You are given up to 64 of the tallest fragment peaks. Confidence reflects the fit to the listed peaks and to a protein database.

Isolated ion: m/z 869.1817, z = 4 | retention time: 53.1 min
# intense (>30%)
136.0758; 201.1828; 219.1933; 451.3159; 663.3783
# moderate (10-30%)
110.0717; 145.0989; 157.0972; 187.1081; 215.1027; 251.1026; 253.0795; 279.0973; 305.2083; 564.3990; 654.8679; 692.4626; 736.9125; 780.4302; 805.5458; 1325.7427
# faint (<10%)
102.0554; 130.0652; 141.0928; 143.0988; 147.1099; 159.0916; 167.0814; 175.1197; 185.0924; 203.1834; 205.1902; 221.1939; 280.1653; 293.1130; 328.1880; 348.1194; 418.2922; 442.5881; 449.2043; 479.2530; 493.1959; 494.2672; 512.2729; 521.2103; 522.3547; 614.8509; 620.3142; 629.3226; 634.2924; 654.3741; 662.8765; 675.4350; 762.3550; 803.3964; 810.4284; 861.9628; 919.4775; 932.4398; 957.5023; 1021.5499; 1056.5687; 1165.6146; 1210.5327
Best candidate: VDIPSIGYEGVEYDVDYSFPGDNHLQIK[iTRAQ8plex] 90%
Mods: an iTRAQ 8-plex tag on K28 | Formula: C151[13C]7H233N36[15N]O51 | Calculated mass: 3472.6981 Da | Error: -0.1 ppm | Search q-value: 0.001 | Observed mass: 3472.698 Da | Residues whose order the peaks leave open: V1-D2, P4-S5, I6-V15, G21-H24
Fragment ions: imm. E 102.0554, imm. H 110.0717, imm. Y 136.0758, internal-GV 157.0972, internal-PS-H2O 167.0814, internal-PS 185.0924, a2 187.1081, b2 215.1027, internal-YS 251.1026, internal-YD 279.0973, internal-YE 293.1130, b3 328.1880, y9^3 442.5881, internal-YEGV 449.2043, y1 451.3159, internal-YDVD 493.1959, b5-H2O 494.2672, b5 512.2729, internal-PGDNH 521.2103, y2 564.3990, y8^2 614.8509, internal-PGDNHL 634.2924, y9-H2O^2 654.3741, y9-NH3^2 654.8679, y9^2 663.3783, y3-NH3 675.4350, y3 692.4626, y10^2 736.9125, y11^2 780.4302, y4 805.5458, y12^2 861.9628, y13^2 919.4775, y9 1325.7427

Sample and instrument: Sample origin: Penaeus vannamei. The digesting enzyme was trypsin. Measurements were performed with Q Exactive HF as the instrument.